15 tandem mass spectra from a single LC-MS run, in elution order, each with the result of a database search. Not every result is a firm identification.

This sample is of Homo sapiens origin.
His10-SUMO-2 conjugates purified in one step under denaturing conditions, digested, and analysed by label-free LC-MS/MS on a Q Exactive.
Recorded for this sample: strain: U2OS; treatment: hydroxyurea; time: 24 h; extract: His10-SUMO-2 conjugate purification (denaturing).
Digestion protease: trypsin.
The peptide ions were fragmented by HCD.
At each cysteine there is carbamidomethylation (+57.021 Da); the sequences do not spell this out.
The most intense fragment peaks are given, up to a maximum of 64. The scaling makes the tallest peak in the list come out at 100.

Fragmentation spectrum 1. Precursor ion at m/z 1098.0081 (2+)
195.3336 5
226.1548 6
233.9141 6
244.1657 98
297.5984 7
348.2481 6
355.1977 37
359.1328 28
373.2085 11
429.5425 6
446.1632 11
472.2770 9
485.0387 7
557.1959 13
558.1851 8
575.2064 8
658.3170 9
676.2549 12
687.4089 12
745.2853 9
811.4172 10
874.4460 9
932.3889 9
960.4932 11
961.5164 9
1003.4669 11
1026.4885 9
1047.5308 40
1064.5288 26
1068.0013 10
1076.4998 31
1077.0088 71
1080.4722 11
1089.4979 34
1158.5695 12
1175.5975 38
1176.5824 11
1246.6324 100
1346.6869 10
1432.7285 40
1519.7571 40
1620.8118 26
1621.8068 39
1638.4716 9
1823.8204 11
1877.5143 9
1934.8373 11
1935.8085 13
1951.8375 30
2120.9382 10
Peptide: [+42.0106]-SNDSETSSVAQSGSESKVEPK (confidence 90%)
Modified residues: acetylation on the N-terminus
Chemical formula: C87H143N25O41
Calculated monoisotopic mass: 2193.9873 Da
Measured neutral mass: 2194.002 Da
Marked peaks:
244.17 y(2)
373.21 y(3)
472.28 y(4)
687.41 y(6)
960.49 y(9)
1047.53 y(10)
1175.60 y(11)
1246.63 y(12)
1432.73 y(14)
1519.76 y(15)
1620.81 y(16)
1951.84 b(19)
226.15 y(2)-H2O
355.20 y(3)-H2O
1158.57 y(11)-NH3
1089.50 prec-NH3²⁺
1621.81 y(16) M+1

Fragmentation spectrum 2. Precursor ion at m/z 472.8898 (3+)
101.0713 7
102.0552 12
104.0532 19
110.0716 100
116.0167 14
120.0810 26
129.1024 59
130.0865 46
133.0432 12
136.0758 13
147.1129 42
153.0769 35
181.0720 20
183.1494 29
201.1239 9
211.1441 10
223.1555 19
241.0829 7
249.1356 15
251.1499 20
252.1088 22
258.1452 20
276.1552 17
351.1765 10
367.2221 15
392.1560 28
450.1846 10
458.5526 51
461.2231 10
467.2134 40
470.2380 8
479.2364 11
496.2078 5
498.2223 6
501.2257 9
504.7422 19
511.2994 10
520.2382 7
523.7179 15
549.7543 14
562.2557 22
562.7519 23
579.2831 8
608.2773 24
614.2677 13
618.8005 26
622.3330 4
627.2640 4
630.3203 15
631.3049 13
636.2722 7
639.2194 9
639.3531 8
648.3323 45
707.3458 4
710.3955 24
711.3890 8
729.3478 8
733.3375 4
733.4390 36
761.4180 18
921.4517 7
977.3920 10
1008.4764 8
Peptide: [+43.0058]-HLDSCLSREEK (confidence 99%)
Modified residues: carbamylation on the N-terminus
Chemical formula: C56H93N19O22S
Calculated monoisotopic mass: 1415.6463 Da
Protein: E3 ubiquitin-protein ligase RAD18 (RAD18, Q9NS91)
Protein positions: 219-229
Measured neutral mass: 1415.648 Da
Marked peaks:
147.11 y(1)
276.16 y(2)
648.33 y(5)
761.42 y(6)
921.45 y(7)
461.22 y(7)²⁺
1008.48 y(8)
504.74 y(8)²⁺
562.26 y(9)²⁺
618.80 y(10)²⁺
181.07 b(1)
129.10 y(1)-H2O
130.09 y(1)-NH3
258.15 y(2)-H2O
630.32 y(5)-H2O
631.30 y(5)-NH3
498.22 b(8)-NH3²⁺
627.26 b(10)-NH3²⁺
153.08 a(1)
467.21 prec-NH3³⁺
201.12 LS internal
102.06 E immonium
110.07 H immonium
133.04 C(cam) immonium

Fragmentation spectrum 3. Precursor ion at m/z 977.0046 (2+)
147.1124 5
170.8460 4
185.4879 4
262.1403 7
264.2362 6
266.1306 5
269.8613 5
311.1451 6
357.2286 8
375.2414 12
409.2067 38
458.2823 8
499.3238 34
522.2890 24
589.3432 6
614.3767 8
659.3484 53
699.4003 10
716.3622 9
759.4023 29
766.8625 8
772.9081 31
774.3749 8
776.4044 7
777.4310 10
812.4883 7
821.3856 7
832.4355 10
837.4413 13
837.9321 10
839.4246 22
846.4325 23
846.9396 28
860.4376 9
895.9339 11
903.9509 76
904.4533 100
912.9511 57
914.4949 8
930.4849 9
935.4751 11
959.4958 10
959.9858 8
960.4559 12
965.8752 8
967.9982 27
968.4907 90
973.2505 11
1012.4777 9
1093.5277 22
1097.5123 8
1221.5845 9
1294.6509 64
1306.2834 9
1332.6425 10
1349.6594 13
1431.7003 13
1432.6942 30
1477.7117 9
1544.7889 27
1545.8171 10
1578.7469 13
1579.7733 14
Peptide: KFVTQQQYRDHLFDK (confidence 99%)
Modified residues: none
Chemical formula: C89H133N25O25
Calculated monoisotopic mass: 1951.9904 Da
Protein: E3 SUMO-protein ligase ZNF451 (ZNF451, Q9Y4E5)
Protein positions: 220-234
Measured neutral mass: 1951.995 Da
Marked peaks:
147.11 y(1)
262.14 y(2)
409.21 y(3)
522.29 y(4)
659.35 y(5)
774.37 y(6)
930.48 y(7)
1093.53 y(8)
1221.58 y(9)
1349.66 y(10)
1477.71 y(11)
1578.75 y(12)
839.42 y(13)²⁺
912.95 y(14)²⁺
375.24 b(3)
1294.65 b(10)
1431.70 b(11)
716.36 b(11)²⁺
1544.79 b(12)
772.91 b(12)²⁺
846.43 b(13)²⁺
903.95 b(14)²⁺
1332.64 y(10)-NH3
904.45 y(14)-NH3²⁺
357.23 b(3)-H2O
458.28 b(4)-H2O
837.44 b(13)-H2O²⁺
837.93 b(13)-NH3²⁺
968.00 prec-H2O²⁺
968.49 prec-NH3²⁺
846.94 b(13)²⁺ M+1

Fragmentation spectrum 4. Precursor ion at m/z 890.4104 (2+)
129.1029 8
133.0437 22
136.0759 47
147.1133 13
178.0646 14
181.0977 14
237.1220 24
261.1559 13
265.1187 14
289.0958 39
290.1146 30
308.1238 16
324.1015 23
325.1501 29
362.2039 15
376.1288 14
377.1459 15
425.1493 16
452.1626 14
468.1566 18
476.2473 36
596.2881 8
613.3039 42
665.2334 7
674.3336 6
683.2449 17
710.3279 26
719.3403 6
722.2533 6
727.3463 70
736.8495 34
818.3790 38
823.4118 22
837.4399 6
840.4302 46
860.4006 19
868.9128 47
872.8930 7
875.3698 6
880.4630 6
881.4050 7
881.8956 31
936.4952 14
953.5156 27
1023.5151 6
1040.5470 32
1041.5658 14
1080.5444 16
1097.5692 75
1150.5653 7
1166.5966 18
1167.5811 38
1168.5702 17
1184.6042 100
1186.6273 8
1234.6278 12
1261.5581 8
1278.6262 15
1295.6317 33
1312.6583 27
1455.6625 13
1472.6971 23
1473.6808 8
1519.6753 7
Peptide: [+43.0058]-TYCQSGSLLNHNTNK (confidence 99%)
Modified residues: carbamylation on the N-terminus
Chemical formula: C72H114N24O27S
Calculated monoisotopic mass: 1778.8006 Da
Protein: Zinc finger protein 646 (ZNF646, O15015)
Protein positions: 1539-1553
Measured neutral mass: 1778.806 Da
Marked peaks:
147.11 y(1)
261.16 y(2)
362.20 y(3)
476.25 y(4)
613.30 y(5)
727.35 y(6)
840.43 y(7)
953.52 y(8)
1040.55 y(9)
1097.57 y(10)
1184.60 y(11)
1312.66 y(12)
1472.70 y(13)
736.85 y(13)²⁺
818.38 y(14)²⁺
308.12 b(2)
468.16 b(3)
683.24 b(5)
1519.68 b(13)
129.10 y(1)-H2O
710.33 y(6)-NH3
823.41 y(7)-NH3
936.50 y(8)-NH3
1023.52 y(9)-NH3
1080.54 y(10)-NH3
1166.60 y(11)-H2O
1167.58 y(11)-NH3
1295.63 y(12)-NH3
1455.66 y(13)-NH3
290.11 b(2)-H2O
665.23 b(5)-H2O
722.25 b(6)-H2O
881.41 prec-H2O²⁺
881.90 prec-NH3²⁺
289.10 CQ internal
324.10 YC internal
376.13 CQS internal
452.16 YCQ internal
133.04 C(cam) immonium
136.08 Y immonium

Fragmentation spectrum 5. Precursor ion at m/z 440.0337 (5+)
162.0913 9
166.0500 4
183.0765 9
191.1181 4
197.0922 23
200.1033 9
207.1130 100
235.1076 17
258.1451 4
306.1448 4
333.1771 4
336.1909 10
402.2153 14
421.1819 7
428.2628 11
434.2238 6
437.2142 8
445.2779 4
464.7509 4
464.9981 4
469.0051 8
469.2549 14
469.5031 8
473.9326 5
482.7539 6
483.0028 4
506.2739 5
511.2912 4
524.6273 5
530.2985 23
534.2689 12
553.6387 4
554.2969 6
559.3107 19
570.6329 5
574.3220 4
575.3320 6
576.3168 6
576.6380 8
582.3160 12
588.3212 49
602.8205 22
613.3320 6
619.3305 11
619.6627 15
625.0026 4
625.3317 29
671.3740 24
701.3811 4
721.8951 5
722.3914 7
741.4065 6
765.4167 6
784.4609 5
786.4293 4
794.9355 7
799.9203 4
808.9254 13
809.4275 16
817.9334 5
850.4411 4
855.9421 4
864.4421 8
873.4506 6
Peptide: SFAQSSGLVRHWRIHTGEK (confidence 90%)
Modified residues: none
Chemical formula: C97H150N32O27
Calculated monoisotopic mass: 2195.1348 Da
Protein: Zinc finger protein with KRAB and SCAN domains 8 (ZKSCAN8, Q15776)
Protein positions: 330-348
Measured neutral mass: 2195.132 Da
Marked peaks:
333.18 y(3)
434.22 y(4)
511.29 y(12)³⁺
530.30 y(13)³⁺
559.31 y(14)³⁺
235.11 b(2)
306.14 b(3)
258.15 y(2)-H2O
701.38 y(11)-NH3²⁺
786.43 y(13)-NH3²⁺
873.45 b(15)-NH3²⁺
207.11 a(2)

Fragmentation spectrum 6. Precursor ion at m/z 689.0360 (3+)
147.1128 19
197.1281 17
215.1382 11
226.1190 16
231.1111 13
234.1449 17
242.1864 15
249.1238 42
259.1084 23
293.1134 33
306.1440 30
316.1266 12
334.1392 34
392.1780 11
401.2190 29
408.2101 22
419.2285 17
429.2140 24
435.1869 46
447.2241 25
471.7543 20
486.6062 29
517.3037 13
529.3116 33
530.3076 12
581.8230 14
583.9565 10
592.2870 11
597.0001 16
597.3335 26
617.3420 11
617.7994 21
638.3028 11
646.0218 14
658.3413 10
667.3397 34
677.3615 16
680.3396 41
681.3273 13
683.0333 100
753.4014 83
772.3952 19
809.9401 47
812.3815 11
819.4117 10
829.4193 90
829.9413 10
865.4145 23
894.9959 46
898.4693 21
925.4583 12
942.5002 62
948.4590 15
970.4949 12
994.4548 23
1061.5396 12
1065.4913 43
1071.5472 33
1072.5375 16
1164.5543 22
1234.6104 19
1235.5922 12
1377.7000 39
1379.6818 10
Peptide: EFGLLKPTSARSGLAESSSK (confidence 90%)
Modified residues: none
Chemical formula: C89H149N25O31
Calculated monoisotopic mass: 2064.0851 Da
Protein: Zinc finger protein 638 (ZNF638, Q14966)
Protein positions: 1436-1455
Measured neutral mass: 2064.086 Da
Marked peaks:
147.11 y(1)
234.14 y(2)
408.21 y(4)
1377.70 y(14)
753.40 y(15)²⁺
809.94 y(16)²⁺
895.00 y(18)²⁺
597.00 y(18)³⁺
646.02 y(19)³⁺
334.14 b(3)
447.22 b(4)
680.34 y(14)-H2O²⁺
259.11 b(2)-H2O
316.13 b(3)-H2O
429.21 b(4)-H2O
249.12 a(2)
306.14 a(3)
419.23 a(4)
683.03 prec-H2O³⁺
597.33 y(18)³⁺ M+1

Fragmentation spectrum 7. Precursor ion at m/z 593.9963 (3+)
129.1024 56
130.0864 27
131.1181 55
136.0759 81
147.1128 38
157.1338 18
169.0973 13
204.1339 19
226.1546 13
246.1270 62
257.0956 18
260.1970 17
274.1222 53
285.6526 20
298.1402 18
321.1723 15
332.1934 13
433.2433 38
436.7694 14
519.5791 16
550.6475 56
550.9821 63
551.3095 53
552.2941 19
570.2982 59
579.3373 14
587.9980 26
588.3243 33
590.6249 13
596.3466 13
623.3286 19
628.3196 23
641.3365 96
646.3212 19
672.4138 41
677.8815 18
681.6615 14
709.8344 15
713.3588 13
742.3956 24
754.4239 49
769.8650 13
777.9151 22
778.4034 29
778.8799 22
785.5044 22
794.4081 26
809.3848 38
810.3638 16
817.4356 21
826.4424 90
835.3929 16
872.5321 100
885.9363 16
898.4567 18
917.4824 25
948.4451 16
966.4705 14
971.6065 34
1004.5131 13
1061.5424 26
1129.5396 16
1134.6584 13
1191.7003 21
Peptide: KPAEYGYVSLGRLGAAK (confidence 99%)
Modified residues: none
Chemical formula: C81H130N22O23
Calculated monoisotopic mass: 1778.9679 Da
Protein: CCAAT/enhancer-binding protein beta (CEBPB, P17676)
Protein positions: 133-149
Measured neutral mass: 1778.967 Da
Marked peaks:
147.11 y(1)
672.41 y(7)
785.50 y(8)
872.53 y(9)
436.77 y(9)²⁺
971.61 y(10)
1134.66 y(11)
1191.70 y(12)
596.35 y(12)²⁺
677.88 y(13)²⁺
742.40 y(14)²⁺
777.92 y(15)²⁺
826.44 y(16)²⁺
226.15 b(2)
646.32 b(6)
809.38 b(7)
817.44 b(16)²⁺
129.10 y(1)-H2O
130.09 y(1)-NH3
588.00 prec-H2O³⁺
588.32 prec-NH3³⁺
298.14 PAE internal
136.08 Y immonium

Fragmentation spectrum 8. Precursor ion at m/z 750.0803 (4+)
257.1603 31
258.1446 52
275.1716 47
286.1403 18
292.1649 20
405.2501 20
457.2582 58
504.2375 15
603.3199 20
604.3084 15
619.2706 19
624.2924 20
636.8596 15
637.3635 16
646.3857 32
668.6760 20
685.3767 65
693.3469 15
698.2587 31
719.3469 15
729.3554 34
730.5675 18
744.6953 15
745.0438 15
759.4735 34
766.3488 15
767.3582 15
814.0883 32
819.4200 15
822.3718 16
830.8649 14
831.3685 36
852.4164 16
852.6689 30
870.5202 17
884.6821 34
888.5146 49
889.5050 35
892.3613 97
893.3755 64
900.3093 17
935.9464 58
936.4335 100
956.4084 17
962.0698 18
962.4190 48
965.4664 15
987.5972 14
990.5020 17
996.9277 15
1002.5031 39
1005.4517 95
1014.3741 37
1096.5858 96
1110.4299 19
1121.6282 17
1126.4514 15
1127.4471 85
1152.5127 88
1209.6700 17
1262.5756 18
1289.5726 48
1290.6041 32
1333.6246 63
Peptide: IGDVCHENSN[+0.9840]PLENQHFIGSEDNDQK (confidence 50%); IGDVCHEN[+0.9840]SNPLENQHFIGSEDNDQK (confidence 40%)
The site of the modification is ambiguous.
Protein: Zinc finger and BTB domain-containing protein 38 (ZBTB38, Q8NAP3)
Protein positions: 1158-1183
Measured neutral mass: 2996.292 Da
Marked peaks, taking the likeliest candidate:
275.17 y(2)
504.24 y(4)
619.27 y(5)
892.36 y(8)
1005.45 y(9)
1152.51 y(10)
1289.57 y(11)
766.35 y(13)²⁺
830.86 y(14)²⁺
935.95 y(16)²⁺
624.29 y(16)³⁺
962.07 y(25)³⁺
286.14 b(3)
1127.45 b(10)
996.93 b(17)²⁺
257.16 y(2)-H2O
1110.43 b(10)-NH3
258.14 a(3)
719.35 PLENQH internal

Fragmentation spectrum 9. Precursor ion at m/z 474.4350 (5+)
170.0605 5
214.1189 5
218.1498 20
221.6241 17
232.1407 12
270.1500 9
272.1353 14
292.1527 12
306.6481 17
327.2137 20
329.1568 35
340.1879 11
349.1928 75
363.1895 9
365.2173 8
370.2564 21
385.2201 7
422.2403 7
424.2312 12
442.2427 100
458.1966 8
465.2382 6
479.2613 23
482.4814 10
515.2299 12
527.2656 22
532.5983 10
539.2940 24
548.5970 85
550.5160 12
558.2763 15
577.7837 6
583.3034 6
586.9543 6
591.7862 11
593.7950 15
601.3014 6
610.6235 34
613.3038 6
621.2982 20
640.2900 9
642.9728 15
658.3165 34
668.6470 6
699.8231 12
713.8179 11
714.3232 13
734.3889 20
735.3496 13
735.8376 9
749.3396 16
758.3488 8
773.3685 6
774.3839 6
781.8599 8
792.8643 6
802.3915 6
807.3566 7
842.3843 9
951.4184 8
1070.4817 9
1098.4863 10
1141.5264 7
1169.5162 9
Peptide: GLRDPWGRN[+0.9840]EAWRYMGGFAK (confidence 99%)
Modified residues: deamidation on N9
Chemical formula: C107H154N32O28S
Calculated monoisotopic mass: 2367.1331 Da
Protein: NADH dehydrogenase [ubiquinone] 1 beta subcomplex subunit 3 (NDUFB3, O43676)
Protein positions: 40-59
Measured neutral mass: 2367.139 Da
Marked peaks:
218.15 y(2)
365.22 y(3)
422.24 y(4)
479.26 y(5)
773.37 y(7)
465.24 y(8)²⁺
558.28 y(9)²⁺
593.80 y(10)²⁺
658.32 y(11)²⁺
548.60 y(14)³⁺
610.62 y(15)³⁺
642.97 y(16)³⁺
327.21 b(3)
442.24 b(4)
221.62 b(4)²⁺
539.29 b(5)
270.15 b(5)²⁺
363.19 b(6)²⁺
527.27 b(9)²⁺
591.79 b(10)²⁺
532.60 b(13)³⁺
586.95 b(14)³⁺
668.65 b(17)³⁺
424.23 b(4)-H2O
272.14 RD internal
329.16 GRN[+0.9840] internal
385.22 LRD internal
458.20 GRN[+0.9840]E internal

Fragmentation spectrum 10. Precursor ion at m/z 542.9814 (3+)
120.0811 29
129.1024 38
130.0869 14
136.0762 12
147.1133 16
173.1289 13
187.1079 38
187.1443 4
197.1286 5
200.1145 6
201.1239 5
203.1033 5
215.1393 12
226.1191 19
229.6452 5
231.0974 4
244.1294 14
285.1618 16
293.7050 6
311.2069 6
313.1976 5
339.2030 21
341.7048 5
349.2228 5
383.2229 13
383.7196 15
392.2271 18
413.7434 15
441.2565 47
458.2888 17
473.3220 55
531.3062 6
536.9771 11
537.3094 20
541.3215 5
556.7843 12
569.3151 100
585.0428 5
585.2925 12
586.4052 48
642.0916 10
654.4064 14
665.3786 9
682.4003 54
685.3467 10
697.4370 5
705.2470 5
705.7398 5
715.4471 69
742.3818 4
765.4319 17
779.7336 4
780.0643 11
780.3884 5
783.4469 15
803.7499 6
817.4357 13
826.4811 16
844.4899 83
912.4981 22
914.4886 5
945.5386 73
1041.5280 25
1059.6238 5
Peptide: [+43.0058]-RIQQLTEEIGRLK (confidence 99%)
Modified residues: carbamylation on the N-terminus
Chemical formula: C69H123N23O22
Calculated monoisotopic mass: 1625.9213 Da
Protein: Nucleoprotein TPR (TPR, P12270)
Protein positions: 1367-1379
Measured neutral mass: 1625.922 Da
Marked peaks:
147.11 y(1)
473.32 y(4)
586.41 y(5)
293.71 y(5)²⁺
715.45 y(6)
844.49 y(7)
945.54 y(8)
200.11 b(1)
313.20 b(2)
441.26 b(3)
569.32 b(4)
285.16 b(4)²⁺
682.40 b(5)
341.70 b(5)²⁺
783.45 b(6)
392.23 b(6)²⁺
912.50 b(7)
1041.53 b(8)
129.10 y(1)-H2O
130.09 y(1)-NH3
697.44 y(6)-H2O
349.22 y(6)-H2O²⁺
826.48 y(7)-H2O
413.74 y(7)-H2O²⁺
665.38 b(5)-NH3
765.43 b(6)-H2O
383.22 b(6)-H2O²⁺
383.72 b(6)-NH3²⁺
541.32 a(4)
654.41 a(5)
536.98 prec-H2O³⁺
537.31 prec-NH3³⁺
187.14 LT-CO internal
197.13 LT-H2O internal
203.10 TE-CO internal
215.14 LT internal
231.10 TE internal

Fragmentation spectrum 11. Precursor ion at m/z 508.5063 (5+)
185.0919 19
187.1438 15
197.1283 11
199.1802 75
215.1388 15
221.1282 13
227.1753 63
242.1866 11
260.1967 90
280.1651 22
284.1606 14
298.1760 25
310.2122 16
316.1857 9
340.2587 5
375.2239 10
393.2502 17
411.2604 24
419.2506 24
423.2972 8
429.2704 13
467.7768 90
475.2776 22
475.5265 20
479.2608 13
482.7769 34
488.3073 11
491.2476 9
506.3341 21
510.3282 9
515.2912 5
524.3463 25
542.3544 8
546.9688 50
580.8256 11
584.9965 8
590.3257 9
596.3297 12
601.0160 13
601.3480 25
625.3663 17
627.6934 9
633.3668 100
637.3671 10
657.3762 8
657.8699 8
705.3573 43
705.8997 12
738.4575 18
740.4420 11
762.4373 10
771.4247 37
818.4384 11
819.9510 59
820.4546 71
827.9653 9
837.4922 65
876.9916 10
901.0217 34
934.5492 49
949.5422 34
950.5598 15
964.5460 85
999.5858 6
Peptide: ILITTVPPNLRKLDPELHLDIK (confidence 90%)
Modified residues: none
Chemical formula: C117H200N30O32
Calculated monoisotopic mass: 2537.4945 Da
Protein: Interleukin enhancer-binding factor 2 (ILF2, Q12905)
Protein positions: 175-196
Measured neutral mass: 2537.495 Da
Marked peaks:
260.20 y(2)
375.22 y(3)
488.31 y(4)
625.37 y(5)
738.46 y(6)
964.55 y(8)
482.78 y(8)²⁺
949.54 y(16)²⁺
633.37 y(16)³⁺
227.18 b(2)
340.26 b(3)
542.35 b(5)
242.19 y(2)-H2O
423.30 b(4)-H2O
524.35 b(5)-H2O
199.18 a(2)
280.17 TVP-H2O internal
298.18 TVP internal
316.19 ITT internal
429.27 LITT internal
479.26 LHLD internal
590.33 PELHL internal
705.36 PELHLD internal

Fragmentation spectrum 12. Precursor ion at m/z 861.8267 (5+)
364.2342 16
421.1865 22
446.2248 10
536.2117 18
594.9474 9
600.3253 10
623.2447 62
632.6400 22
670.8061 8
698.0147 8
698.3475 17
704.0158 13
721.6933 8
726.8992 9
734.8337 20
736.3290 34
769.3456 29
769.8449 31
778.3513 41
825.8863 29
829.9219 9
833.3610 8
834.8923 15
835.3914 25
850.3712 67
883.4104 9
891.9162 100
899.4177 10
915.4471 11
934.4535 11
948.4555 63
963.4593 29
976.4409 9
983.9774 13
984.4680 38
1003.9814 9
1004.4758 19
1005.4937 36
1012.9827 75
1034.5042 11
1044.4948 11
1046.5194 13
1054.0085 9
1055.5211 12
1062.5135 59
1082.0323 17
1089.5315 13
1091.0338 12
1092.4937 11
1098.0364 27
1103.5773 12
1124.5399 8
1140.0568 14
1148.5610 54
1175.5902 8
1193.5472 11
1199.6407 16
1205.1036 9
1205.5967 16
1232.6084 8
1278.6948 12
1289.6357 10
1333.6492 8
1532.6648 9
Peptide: LHLSYCNHVTDQSINLLTAVGTTTRDSLTEINLSDCNK with an M+1 precursor (confidence 90%)
Modified residues: only the fixed ones
Chemical formula: C180H295N53O65S2
Calculated monoisotopic mass: 4303.0849 Da
Protein: Lysine-specific demethylase 2B (KDM2B, Q8NHM5)
Protein positions: 1243-1280
Measured neutral mass: 4304.097 Da (M+1 peak)
Marked peaks:
421.19 y(3)
536.21 y(4)
623.24 y(5)
736.33 y(6)
850.37 y(7)
963.46 y(8)
1092.49 y(9)
1193.55 y(10)
984.47 y(17)²⁺
1012.98 y(18)²⁺
1062.51 y(19)²⁺
1098.04 y(20)²⁺
1148.56 y(21)²⁺
1205.10 y(22)²⁺
364.23 b(3)
1124.54 b(9)
670.81 b(11)²⁺
734.83 b(12)²⁺
778.35 b(13)²⁺
834.89 b(14)²⁺
891.92 b(15)²⁺
594.95 b(15)³⁺
948.46 b(16)²⁺
632.64 b(16)³⁺
1055.52 b(18)²⁺
704.02 b(18)³⁺
1091.03 b(19)²⁺
1003.98 y(18)-H2O²⁺
1004.48 y(18)-NH3²⁺
1054.01 y(19)-NH3²⁺
1089.53 y(20)-NH3²⁺
1140.06 y(21)-NH3²⁺
769.35 b(13)-H2O²⁺
769.84 b(13)-NH3²⁺
825.89 b(14)-H2O²⁺
1046.52 b(18)-H2O²⁺
1082.03 b(19)-H2O²⁺
835.39 b(14)²⁺ M+1
1205.60 y(22)²⁺ M+1

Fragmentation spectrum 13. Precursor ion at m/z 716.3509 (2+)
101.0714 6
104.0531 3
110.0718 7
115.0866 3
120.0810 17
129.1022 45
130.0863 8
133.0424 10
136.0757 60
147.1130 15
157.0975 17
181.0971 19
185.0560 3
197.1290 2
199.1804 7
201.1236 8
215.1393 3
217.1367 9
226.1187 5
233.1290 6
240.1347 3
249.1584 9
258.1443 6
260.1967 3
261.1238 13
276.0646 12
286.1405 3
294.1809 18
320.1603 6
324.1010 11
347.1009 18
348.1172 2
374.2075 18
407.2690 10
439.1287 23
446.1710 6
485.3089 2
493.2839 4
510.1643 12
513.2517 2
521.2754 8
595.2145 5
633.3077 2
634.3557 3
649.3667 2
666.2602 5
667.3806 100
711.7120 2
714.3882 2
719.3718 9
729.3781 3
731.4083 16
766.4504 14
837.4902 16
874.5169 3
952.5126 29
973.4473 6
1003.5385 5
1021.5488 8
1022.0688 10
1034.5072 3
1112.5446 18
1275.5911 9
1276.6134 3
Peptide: [+43.0058]-IYCDAVPYLFK (confidence 99%)
Modified residues: carbamylation on the N-terminus
Chemical formula: C68H98N14O18S
Calculated monoisotopic mass: 1430.6904 Da
Protein: Lethal(3)malignant brain tumor-like protein 2 (L3MBTL2, Q969R5)
Protein positions: 406-416
Measured neutral mass: 1430.687 Da
Marked peaks:
147.11 y(1)
294.18 y(2)
407.27 y(3)
667.38 y(5)
766.45 y(6)
837.49 y(7)
952.51 y(8)
1112.54 y(9)
157.10 b(1)
320.16 b(2)
595.21 b(4)
666.26 b(5)
130.09 y(1)-NH3
129.10 a(1)
197.13 VP internal
233.13 PY-CO internal
261.12 PY internal
276.06 CD internal
286.14 DAV internal
324.10 YC internal
347.10 CDA internal
374.21 PYL internal
439.13 YCD internal
446.17 CDAV internal
510.16 YCDA internal
521.28 PYLF internal
120.08 F immonium
133.04 C(cam) immonium
136.08 Y immonium

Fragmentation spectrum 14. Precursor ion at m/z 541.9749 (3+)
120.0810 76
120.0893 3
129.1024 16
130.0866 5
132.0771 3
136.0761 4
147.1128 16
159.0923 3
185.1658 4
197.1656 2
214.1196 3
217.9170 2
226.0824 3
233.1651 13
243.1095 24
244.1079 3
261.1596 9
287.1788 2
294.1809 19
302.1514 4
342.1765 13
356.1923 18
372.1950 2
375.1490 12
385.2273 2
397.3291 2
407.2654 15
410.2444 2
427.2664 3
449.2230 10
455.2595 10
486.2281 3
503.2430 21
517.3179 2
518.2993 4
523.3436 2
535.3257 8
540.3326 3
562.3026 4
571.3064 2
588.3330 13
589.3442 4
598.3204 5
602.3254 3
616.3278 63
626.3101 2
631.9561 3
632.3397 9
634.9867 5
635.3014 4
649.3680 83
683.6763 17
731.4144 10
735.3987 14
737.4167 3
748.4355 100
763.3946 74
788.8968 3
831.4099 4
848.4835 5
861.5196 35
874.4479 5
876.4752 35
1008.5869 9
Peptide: KWGMLFLVNQLFK (confidence 99%)
Modified residues: none
Chemical formula: C80H122N18O16S
Calculated monoisotopic mass: 1622.9007 Da
Protein: PCI domain-containing protein 2 (PCID2, Q5JVF3)
Protein positions: 165-177
Measured neutral mass: 1622.903 Da
Marked peaks:
147.11 y(1)
294.18 y(2)
407.27 y(3)
535.33 y(4)
649.37 y(5)
748.44 y(6)
861.52 y(7)
1008.59 y(8)
503.24 b(4)
616.33 b(5)
763.39 b(6)
876.48 b(7)
129.10 y(1)-H2O
130.09 y(1)-NH3
518.30 y(4)-NH3
632.34 y(5)-NH3
731.41 y(6)-NH3
598.32 b(5)-H2O
588.33 a(5)
735.40 a(6)
848.48 a(7)
214.12 VN internal
233.17 LF-CO internal
243.11 NQ internal
244.11 WG internal
261.16 LF internal
302.15 GML internal
342.18 VNQ internal
356.19 NQL internal
375.15 WGM internal
449.22 GMLF internal
455.26 LVNQ internal
120.08 F immonium
159.09 W immonium

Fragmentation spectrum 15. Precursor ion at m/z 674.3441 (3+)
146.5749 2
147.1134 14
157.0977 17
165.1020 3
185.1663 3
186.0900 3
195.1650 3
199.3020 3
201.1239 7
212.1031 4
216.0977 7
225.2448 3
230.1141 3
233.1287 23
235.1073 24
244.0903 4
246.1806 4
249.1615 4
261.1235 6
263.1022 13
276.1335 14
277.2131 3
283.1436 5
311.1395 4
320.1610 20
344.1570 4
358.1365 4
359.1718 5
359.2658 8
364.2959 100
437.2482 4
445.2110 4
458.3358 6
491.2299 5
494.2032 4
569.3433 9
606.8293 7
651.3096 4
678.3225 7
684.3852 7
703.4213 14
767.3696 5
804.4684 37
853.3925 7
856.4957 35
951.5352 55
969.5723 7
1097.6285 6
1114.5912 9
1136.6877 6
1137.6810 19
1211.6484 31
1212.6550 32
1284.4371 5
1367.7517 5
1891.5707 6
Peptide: [+43.0058]-LYFQTNPYFTNMVIVK (confidence 99%)
Modified residues: carbamylation on the N-terminus
Chemical formula: C96H141N21O25S
Calculated monoisotopic mass: 2020.0128 Da
Protein: Testis-specific Y-encoded-like protein 2 (TSPYL2, Q9H2G4)
Protein positions: 310-325
Measured neutral mass: 2020.010 Da
Marked peaks:
147.11 y(1)
246.18 y(2)
359.27 y(3)
458.34 y(4)
703.42 y(6)
804.47 y(7)
951.54 y(8)
1114.59 y(9)
1211.65 y(10)
157.10 b(1)
320.16 b(2)
678.32 b(5)-H2O
344.16 QTN internal
1212.66 y(10) M+1